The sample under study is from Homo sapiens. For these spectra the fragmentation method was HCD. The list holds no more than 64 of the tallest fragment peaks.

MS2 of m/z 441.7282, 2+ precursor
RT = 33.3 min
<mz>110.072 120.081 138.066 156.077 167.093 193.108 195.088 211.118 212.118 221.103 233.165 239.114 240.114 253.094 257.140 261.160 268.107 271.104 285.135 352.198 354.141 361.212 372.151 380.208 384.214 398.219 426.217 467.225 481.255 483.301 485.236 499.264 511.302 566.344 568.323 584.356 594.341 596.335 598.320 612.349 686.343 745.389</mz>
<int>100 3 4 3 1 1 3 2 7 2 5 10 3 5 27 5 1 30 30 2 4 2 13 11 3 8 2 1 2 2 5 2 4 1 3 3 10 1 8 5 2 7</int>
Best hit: HFILTHD, probability 0.99
Mods: none
Molecular formula: C41H59N11O11
Calculated mass: 881.4396 Da
Precursor error: +2.6 ppm
Backbone bonds with an ion: 5 of 6
Protein: D-amino-acid oxidase (DAO, P14920)
Position in protein: 212-218
Organism: Homo sapiens
Observed mass: 881.442 Da
Annotation:
110.072  H immonium
120.081  F immonium
211.118  internal-TH-CO
221.103  internal-TH-H2O
233.165  internal-FI-CO
239.114  internal-TH
253.094  y2-H2O
257.140  a2
261.160  internal-FI
271.104  y2
285.135  b2
352.198  internal-LTH
354.141  y3-H2O
372.151  y3
380.208  b3-H2O
398.219  b3
467.225  y4-H2O
485.236  y4
511.302  b4
584.356  a5
594.341  b5-H2O
598.320  y5
612.349  b5
745.389  y6